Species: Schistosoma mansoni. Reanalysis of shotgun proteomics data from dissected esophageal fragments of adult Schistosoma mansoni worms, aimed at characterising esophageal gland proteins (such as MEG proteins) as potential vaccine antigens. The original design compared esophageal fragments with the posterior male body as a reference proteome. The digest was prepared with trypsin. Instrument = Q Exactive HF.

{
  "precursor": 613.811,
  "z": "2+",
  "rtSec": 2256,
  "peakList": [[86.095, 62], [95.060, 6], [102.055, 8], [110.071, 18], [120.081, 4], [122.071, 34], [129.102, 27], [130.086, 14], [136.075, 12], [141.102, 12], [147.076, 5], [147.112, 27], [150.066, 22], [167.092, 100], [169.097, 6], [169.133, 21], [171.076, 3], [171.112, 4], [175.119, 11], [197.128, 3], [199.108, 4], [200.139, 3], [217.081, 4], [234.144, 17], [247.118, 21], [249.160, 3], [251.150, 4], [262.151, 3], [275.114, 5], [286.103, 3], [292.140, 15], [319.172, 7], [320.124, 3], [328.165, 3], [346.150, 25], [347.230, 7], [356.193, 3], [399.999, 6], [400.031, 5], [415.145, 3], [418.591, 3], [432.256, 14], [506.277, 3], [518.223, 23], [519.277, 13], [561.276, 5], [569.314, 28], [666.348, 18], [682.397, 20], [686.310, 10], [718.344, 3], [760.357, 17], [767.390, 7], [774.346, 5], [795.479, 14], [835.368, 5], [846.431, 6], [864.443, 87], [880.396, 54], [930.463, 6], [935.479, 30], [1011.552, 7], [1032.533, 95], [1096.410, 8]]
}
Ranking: {"[Carbamidomethyl]-HPAPTFGDLSK": 0.80, "H[Carbamidomethyl]PAPTFGDLSK": 0.10}
Localization is not certain.
Peak annotations under the best match: 86.095 = imm(L/I), 110.071 = imm(H), 120.081 = imm(F), 129.102 = y1-H2O, 130.086 = y1-NH3, 141.102 = internal-PA-CO, 147.112 = y1, 167.092 = a1, 169.097 = internal-PA, 171.112 = internal-PT-CO, 199.108 = internal-PT, 234.144 = y2, 292.140 = b2, 320.124 = internal-FGD, 347.230 = y3, 518.223 = internal-PTFGD, 519.277 = y5, 561.276 = b5, 666.348 = y6, 767.390 = y7, 846.431 = y8-H2O, 864.443 = y8, 880.396 = b8, 935.479 = y9, 1032.533 = y10